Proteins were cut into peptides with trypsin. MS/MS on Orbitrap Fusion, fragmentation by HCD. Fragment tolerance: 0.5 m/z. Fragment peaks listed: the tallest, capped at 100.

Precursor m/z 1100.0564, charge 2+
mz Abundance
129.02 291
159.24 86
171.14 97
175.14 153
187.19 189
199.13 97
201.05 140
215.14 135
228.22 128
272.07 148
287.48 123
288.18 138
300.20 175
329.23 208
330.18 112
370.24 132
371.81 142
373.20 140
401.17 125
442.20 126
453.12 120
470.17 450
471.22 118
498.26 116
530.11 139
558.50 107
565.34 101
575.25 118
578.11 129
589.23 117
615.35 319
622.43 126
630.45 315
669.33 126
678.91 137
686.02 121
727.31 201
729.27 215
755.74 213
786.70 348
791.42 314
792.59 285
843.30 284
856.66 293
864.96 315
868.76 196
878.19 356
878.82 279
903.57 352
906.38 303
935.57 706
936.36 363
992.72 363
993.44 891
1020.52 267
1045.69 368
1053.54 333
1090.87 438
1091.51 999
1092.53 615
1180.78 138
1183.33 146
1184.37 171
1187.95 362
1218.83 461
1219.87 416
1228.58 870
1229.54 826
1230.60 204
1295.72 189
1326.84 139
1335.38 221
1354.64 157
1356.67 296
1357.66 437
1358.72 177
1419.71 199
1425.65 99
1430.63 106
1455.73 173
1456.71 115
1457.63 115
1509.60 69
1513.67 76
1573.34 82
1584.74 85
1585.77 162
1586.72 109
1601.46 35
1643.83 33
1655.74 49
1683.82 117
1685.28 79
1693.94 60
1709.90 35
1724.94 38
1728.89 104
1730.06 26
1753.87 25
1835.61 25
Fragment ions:
- y1, 175.14
- y2, 272.07
- y3, 329.23
- y7, 791.42
- y9, 1020.52
- y10, 1091.51
- y11, 1228.58
- y12, 1356.67
- y12^2, 678.91
- y13, 1455.73
- y14, 1584.74
- y15, 1683.82
- y16^2, 878.19
- y17^2, 935.57
- y18^2, 993.44
- b2, 215.14
- b3, 330.18
- b6, 615.35
- b8, 843.30
- b14, 1509.60
- b5-H2O, 498.26
- b7-NH3, 727.31
- a2, 187.19
- precursor-H2O^2, 1090.87
- y10 M+1, 1092.53
- y11 M+1, 1229.54
- y13 M+1, 1456.71
Best candidate: TLN[Deamidated]DAVEVKHADNTLTFGPR (confidence 0.98)
Modifications: deamidation on N3
Calculated mass: 2198.0968 Da
Bonds covered: 15 of 19
Observed mass: 2198.098 Da